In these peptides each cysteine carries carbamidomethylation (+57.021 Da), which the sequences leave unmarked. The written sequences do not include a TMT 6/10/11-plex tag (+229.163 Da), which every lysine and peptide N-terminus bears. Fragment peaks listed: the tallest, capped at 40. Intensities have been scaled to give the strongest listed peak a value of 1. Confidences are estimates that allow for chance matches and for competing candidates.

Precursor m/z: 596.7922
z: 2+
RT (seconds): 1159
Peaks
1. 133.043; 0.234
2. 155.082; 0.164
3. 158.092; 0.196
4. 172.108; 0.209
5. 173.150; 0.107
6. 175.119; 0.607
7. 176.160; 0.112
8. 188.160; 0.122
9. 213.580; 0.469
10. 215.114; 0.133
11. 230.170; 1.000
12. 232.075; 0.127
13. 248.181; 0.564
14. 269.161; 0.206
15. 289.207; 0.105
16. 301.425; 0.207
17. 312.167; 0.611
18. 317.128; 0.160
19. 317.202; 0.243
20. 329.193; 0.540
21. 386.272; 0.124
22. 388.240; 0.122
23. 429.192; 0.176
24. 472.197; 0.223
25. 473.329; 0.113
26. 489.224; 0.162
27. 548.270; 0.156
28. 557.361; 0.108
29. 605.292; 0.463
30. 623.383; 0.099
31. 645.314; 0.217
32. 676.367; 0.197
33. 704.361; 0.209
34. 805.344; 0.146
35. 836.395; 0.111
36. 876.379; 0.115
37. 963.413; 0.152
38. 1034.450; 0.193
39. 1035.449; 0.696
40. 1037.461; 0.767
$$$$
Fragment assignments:
- 175.119: y1
- 329.193: y3
- 489.224: y4
- 645.314: y6
- 805.344: y7
- 876.379: y8
- 317.202: b1
- 388.240: b2
- 548.270: b3
- 605.292: b4
- 704.361: b5
- 158.092: y1-NH3
- 215.114: y2-NH3
- 312.167: y3-NH3
- 472.197: y4-NH3
- 289.207: a1
- 676.367: a5
- 317.128: internal CGV
- 133.043: imm. C(cam)
- 230.170: whole tag
Matches: {"SACGVCPGR": "very high, 99%"}
Modifications: only the fixed ones; Molecular formula: C44[13C]4H82N15[15N]O15S2; Theoretical neutral mass: 1191.5692 Da; Intensity explained: 55%; Measured neutral mass: 1191.570 Da; Order not fixed by the main ion series: P7-G8

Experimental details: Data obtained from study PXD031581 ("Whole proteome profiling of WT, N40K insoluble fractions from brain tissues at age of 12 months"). Sample source (organism): Mus musculus. Conditions of this sample: run type: fraction series; material: hippocampus; time: 12 months of age; extract: RIPA-insoluble fraction (8 M urea, 2% SDS); tmt mix: wild type and N40K transgenic; fraction: 35. Digestion: trypsin. The instrument in this experiment was Q Exactive HF; ions were fragmented by HCD.